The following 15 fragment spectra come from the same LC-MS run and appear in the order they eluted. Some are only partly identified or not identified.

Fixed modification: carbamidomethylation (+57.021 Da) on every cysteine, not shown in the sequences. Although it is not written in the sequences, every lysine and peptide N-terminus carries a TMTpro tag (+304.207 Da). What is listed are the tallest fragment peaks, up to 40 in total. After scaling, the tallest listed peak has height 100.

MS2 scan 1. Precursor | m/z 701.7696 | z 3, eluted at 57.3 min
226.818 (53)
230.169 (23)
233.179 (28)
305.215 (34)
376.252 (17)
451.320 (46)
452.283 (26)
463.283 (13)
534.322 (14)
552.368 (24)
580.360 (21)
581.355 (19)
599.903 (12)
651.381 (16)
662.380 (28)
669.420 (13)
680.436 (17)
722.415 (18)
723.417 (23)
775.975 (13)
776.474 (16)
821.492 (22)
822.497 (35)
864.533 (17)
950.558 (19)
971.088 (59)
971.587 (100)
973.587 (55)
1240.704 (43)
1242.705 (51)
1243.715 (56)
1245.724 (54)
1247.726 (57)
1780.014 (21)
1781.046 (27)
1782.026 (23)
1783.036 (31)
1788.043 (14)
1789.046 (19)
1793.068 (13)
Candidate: ASAQLETIKTK via the M+1 peak
How sure: 99%
Modifications: only the fixed ones
Calculated monoisotopic mass: 2101.2928 Da
Cleavages seen: 7 of 10
Peak annotations:
ion	m/z
whole tag	305.215
b1	376.252
y1	451.320
b2	463.283
b3	534.322
y2	552.368
y5++	599.903
b4	662.380
b9++	775.975
b9++ M+1	776.474

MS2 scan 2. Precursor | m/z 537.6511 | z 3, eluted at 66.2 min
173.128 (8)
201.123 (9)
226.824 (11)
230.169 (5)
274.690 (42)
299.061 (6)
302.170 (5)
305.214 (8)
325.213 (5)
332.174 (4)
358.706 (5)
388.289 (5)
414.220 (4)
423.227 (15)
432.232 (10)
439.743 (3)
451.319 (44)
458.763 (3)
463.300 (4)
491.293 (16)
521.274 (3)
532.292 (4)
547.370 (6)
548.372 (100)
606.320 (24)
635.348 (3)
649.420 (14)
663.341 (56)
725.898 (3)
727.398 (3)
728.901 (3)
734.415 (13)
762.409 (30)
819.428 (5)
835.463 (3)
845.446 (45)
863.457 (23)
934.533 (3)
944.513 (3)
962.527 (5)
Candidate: WN(deam)GVTVTPK
How sure: 99%
Modifications: deamidation on N2
Calculated monoisotopic mass: 1609.9325 Da
Cleavages seen: 8 of 8
Peak annotations:
ion	m/z
VT-CO internal	173.128
VT internal	201.123
y2++	274.690
TVT internal	302.170
whole tag	305.214
y3++	325.213
y1	451.319
a1	463.300
b1	491.293
y2	548.372
b2	606.320
a3	635.348
y3	649.420
b3	663.341
a4	734.415
b4	762.409
a5	835.463
b5-H2O	845.446
b5	863.457
a6	934.533
b6-H2O	944.513
b6	962.527

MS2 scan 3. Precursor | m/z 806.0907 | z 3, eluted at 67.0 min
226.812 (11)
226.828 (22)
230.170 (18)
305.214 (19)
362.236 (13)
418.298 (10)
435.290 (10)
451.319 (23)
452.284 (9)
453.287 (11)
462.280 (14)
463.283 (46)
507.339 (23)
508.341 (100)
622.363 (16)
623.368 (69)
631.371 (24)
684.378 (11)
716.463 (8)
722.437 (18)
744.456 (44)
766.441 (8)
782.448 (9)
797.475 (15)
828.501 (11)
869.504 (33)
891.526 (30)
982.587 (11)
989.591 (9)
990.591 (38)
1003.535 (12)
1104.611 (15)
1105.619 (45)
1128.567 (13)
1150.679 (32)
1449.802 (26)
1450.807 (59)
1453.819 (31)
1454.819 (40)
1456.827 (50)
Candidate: LNYAPTAYQSSLTDNK plus a sodium ion in place of a proton (+21.982 Da), site not determined
How sure: 40%
Peak annotations:
ion	m/z
whole tag	305.214
b1	418.298
y1	451.319
b4	766.441
y6	1003.535

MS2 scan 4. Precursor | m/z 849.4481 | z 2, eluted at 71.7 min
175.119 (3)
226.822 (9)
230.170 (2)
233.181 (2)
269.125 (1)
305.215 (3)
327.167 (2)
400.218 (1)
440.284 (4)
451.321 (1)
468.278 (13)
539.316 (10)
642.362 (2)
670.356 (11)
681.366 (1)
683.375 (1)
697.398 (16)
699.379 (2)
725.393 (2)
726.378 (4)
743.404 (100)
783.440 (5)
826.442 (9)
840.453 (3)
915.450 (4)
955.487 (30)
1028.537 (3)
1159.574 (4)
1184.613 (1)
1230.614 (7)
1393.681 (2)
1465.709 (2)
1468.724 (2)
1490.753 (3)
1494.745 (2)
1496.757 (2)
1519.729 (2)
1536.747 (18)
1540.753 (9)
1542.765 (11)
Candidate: YAMIGDPTGALT(fo)R
How sure: 75%
Next best: YAMIGDPT(fo)GALTR (prob. 10%)
The doubt is over which residue is modified.
Peak annotations (top candidate):
ion	m/z
y1	175.119
whole tag	305.215
PTGA internal	327.167
y3-NH3	400.218
a1	440.284
b1	468.278
b2	539.316
a3	642.362
b3	670.356
y7-H2O	725.393
y7-NH3	726.378
y7	743.404
b4	783.440
b5	840.453
y9	915.450
b6	955.487
y10	1028.537
y11	1159.574
y12	1230.614

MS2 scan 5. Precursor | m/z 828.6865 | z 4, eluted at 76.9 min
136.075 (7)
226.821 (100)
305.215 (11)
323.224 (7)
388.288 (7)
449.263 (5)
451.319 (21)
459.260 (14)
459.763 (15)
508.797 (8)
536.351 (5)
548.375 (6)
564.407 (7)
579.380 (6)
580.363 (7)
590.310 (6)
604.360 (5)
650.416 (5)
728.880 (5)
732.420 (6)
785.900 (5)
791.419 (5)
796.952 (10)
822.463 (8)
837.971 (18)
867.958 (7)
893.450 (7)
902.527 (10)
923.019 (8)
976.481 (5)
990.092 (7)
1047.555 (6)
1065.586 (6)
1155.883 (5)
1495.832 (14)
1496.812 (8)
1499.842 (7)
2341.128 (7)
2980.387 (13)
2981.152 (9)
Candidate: AVEQVAYHTGNFLLIGN(deam)GYHNEQK
How sure: 90%
Modifications: deamidation on N17
Calculated monoisotopic mass: 3310.7232 Da
Cleavages seen: 9 of 23
Peak annotations:
ion	m/z
Y immonium	136.075
whole tag	305.215
y1	451.319
y2	579.380
y7++	590.310
b3	604.360
b11-H2O++	728.880
b4	732.420
y4	822.463
b13++	867.958
b6	902.527
b7	1065.586

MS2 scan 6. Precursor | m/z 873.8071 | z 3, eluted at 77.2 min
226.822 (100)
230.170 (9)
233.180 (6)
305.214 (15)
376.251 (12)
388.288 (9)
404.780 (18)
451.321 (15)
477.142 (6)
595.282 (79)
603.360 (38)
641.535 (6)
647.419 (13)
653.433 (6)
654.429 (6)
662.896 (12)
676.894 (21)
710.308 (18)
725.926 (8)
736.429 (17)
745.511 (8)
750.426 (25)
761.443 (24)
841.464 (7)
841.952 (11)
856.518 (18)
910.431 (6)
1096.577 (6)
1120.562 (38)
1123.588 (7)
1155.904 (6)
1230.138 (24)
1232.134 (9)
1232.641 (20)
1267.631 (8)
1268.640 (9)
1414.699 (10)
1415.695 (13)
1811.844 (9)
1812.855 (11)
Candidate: AKPGQDFFPLTVN(deam)YQER
How sure: 98%
Modifications: deamidation on N13
Calculated monoisotopic mass: 2618.3990 Da
Cleavages seen: 8 of 16
Peak annotations:
ion	m/z
whole tag	305.214
b1	376.251
b2++	404.780
y4	595.282
b6++	603.360
b7++	676.894
y5	710.308
b8++	750.426
y7	910.431
y9	1120.562
y10	1267.631
y10 M+1	1268.640
y11	1414.699
y11 M+1	1415.695
y15	1811.844
y15 M+1	1812.855

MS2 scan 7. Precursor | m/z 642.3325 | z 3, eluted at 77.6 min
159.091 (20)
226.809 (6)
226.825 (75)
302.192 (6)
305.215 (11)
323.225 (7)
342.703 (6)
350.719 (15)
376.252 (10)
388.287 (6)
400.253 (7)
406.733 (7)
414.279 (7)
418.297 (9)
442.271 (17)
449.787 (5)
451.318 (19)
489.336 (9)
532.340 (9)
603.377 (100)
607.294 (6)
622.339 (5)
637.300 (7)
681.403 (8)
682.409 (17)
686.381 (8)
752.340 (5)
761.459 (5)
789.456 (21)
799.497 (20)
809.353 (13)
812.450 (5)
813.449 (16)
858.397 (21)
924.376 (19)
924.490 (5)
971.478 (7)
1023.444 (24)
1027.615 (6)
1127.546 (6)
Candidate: ALNWIVN(deam)GDNANYR
How sure: 90%
Modifications: deamidation on N7
Calculated monoisotopic mass: 1923.9764 Da
Cleavages seen: 9 of 13
Peak annotations:
ion	m/z
W immonium	159.091
whole tag	305.215
b1	376.252
b2	489.336
b3	603.377
y5	637.300
y6	752.340
a4	761.459
b4	789.456
y7	809.353
y8	924.376
y9	1023.444

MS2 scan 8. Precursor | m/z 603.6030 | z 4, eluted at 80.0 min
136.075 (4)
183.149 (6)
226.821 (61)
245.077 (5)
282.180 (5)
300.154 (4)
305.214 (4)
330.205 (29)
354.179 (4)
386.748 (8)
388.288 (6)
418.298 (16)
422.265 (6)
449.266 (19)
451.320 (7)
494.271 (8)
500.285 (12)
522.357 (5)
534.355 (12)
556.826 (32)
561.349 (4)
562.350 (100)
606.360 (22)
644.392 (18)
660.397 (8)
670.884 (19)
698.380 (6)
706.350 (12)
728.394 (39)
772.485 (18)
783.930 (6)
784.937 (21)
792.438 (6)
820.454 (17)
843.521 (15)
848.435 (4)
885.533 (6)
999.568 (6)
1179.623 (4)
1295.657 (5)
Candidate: GSLPIALDEVITD(-h2o)GHKR
How sure: 45%
Next best: GSLPIALDEVIT(-h2o)DGHKR (prob. 40%)
The doubt is over which residue is modified.
Peak annotations (top candidate):
ion	m/z
DE internal	245.077
PIA internal	282.180
ALD internal	300.154
whole tag	305.214
b2	449.266
y6++	500.285
a3	534.355
y7++	556.826
b3	562.350
y8++	606.360
y9++	670.884
y10++	728.394
b5	772.485
y11++	784.937
y12++	820.454
b6	843.521
y6	999.568

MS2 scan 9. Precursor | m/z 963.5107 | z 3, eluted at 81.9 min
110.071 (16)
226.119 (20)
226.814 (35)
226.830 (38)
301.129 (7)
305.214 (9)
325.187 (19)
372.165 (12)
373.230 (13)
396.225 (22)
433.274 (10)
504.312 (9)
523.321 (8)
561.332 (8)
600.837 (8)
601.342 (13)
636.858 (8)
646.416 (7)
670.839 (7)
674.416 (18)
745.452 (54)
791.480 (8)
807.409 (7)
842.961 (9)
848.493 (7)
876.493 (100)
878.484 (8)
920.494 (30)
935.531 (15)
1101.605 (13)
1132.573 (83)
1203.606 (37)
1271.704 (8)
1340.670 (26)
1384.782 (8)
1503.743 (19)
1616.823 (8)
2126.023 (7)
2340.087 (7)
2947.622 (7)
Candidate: QAGIAMPQVAIYHAPDINAFATGAR via the M+1 peak
How sure: 99%
Modifications: only the fixed ones
Calculated monoisotopic mass: 2886.5135 Da
Cleavages seen: 14 of 24
Peak annotations:
ion	m/z
H immonium	110.071
PQ internal	226.119
YH internal	301.129
whole tag	305.214
PQV internal	325.187
YHA internal	372.165
PQVA internal	396.225
b1	433.274
b2	504.312
b3	561.332
a4	646.416
y13++	670.839
b4	674.416
b5	745.452
y8	807.409
b13++	842.961
a6	848.493
b6	876.493
b14++	878.484
y9	920.494
b8	1101.605
y11	1132.573
y12	1203.606
b10	1271.704
y13	1340.670
b11	1384.782
y14	1503.743
y15	1616.823

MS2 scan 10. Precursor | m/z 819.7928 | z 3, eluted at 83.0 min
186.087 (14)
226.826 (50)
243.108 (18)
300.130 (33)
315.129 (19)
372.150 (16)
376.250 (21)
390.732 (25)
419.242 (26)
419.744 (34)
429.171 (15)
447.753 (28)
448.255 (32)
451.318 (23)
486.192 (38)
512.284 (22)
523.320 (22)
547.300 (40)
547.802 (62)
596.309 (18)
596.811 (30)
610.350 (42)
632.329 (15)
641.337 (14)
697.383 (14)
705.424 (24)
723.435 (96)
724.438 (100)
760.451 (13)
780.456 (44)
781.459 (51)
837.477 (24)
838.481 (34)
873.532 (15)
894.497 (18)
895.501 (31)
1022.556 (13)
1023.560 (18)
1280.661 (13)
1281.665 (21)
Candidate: ALVDGIGQGGIYLAQN(deam)MK
How sure: 30%
Next best: ALVDGIGQ(deam)GGIYLAQNMK (prob. 10%)
The doubt is over which residue is modified.
Peak annotations (top candidate):
ion	m/z
b1	376.250
y1	451.318
y3	697.383
b5	760.451
b6	873.532

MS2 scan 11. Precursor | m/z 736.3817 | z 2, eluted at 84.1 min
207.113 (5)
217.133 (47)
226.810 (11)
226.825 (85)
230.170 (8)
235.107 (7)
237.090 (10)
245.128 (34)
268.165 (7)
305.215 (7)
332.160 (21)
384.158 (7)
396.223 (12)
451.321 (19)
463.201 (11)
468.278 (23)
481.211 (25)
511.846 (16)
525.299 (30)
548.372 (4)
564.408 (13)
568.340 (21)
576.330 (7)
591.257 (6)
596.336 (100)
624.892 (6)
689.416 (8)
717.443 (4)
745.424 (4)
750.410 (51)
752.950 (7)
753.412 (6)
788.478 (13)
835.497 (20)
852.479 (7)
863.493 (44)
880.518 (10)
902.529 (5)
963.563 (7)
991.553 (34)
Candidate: YGAPGLQPFSM
How sure: 99%
Modifications: only the fixed ones
Calculated monoisotopic mass: 1470.7502 Da
Cleavages seen: 8 of 10
Peptide ends: one end was not made by the enzyme
Peak annotations:
ion	m/z
FS-CO internal	207.113
PF-CO internal	217.133
FS internal	235.107
y2	237.090
PF internal	245.128
PGL internal	268.165
whole tag	305.215
PFS internal	332.160
y3	384.158
PGLQ internal	396.223
y4-H2O	463.201
b1	468.278
y4	481.211
b2	525.299
a3	568.340
y5-H2O	591.257
b3	596.336
b5	750.410
a6	835.497
b6	863.493
a7	963.563
b7	991.553

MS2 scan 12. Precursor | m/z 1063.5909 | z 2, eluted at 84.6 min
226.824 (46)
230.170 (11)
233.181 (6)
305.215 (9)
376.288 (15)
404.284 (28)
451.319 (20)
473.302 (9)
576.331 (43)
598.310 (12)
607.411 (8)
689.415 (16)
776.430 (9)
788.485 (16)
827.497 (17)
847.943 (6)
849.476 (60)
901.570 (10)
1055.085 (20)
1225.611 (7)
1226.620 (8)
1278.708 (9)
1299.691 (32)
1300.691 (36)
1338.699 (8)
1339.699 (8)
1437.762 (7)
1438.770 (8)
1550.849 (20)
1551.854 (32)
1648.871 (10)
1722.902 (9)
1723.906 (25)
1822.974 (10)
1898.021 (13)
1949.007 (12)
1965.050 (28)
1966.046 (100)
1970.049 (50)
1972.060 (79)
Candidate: VGDIVIFNDGYGVK and a sodium ion in place of a proton (+21.982 Da), position not fixed by the fragments
How sure: 90%
Peak annotations:
ion	m/z
whole tag	305.215
a1	376.288
b1	404.284
y1	451.319
b3	576.331
y3	607.411
b4	689.415
b5	788.485
y5	827.497
b6	901.570
precursor-NH3++	1055.085
y8	1225.611
y8 M+1	1226.620
b9	1299.691
b9 M+1	1300.691
y9	1338.699
y9 M+1	1339.699
y10	1437.762
y10 M+1	1438.770
y11	1550.849
y11 M+1	1551.854
y13	1722.902

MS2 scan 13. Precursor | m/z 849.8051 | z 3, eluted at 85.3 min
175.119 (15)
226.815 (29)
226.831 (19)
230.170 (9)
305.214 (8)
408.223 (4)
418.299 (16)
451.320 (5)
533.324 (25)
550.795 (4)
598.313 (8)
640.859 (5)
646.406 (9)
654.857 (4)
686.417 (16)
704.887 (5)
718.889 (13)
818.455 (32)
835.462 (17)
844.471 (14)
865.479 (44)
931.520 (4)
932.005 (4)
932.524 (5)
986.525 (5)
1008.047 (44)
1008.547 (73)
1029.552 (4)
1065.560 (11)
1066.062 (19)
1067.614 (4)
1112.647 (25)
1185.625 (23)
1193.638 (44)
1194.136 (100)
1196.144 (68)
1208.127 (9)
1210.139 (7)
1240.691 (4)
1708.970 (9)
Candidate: no peptide assigned

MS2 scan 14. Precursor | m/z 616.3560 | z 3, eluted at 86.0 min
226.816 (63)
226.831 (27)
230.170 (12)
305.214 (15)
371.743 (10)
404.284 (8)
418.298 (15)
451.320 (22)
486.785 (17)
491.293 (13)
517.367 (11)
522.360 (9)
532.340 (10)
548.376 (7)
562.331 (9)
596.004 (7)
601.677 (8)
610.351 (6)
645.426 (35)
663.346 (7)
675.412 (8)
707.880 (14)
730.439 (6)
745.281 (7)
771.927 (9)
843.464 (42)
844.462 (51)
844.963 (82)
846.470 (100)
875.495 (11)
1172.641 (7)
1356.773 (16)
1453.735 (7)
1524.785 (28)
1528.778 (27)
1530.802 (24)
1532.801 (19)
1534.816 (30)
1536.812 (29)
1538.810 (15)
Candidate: WALAEVVETAK with a sodium ion in place of a proton (+21.982 Da) (unlocalised)
How sure: 40%
Peak annotations:
ion	m/z
whole tag	305.214
y1	451.320
y6++	486.785
b1	491.293
y2	522.360
b2	562.331
precursor-H2O+++	610.351
b3	675.412
b5	875.495
y8	1172.641
y10	1356.773

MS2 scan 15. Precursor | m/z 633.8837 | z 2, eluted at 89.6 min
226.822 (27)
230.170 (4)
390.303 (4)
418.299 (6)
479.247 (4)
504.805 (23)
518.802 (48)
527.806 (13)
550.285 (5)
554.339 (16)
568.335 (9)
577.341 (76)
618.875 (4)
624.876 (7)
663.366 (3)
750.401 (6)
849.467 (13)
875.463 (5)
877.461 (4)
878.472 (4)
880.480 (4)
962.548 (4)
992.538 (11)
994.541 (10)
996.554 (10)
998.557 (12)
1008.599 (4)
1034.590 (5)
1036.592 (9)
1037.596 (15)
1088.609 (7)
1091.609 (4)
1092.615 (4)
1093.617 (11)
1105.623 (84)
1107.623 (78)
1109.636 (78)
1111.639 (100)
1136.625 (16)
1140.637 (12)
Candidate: IVSLAPEVL + a sodium ion in place of a proton (+21.982 Da) (site open)
How sure: 40%
Peak annotations:
ion	m/z
a1	390.303
b1	418.299
y4	479.247
y5	550.285
precursor-H2O++	624.876
y6	663.366
y7	750.401
y8	849.467
a7	1008.599
b7	1036.592

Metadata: Digestion enzyme: trypsin. Spectra were acquired on Orbitrap Fusion Lumos.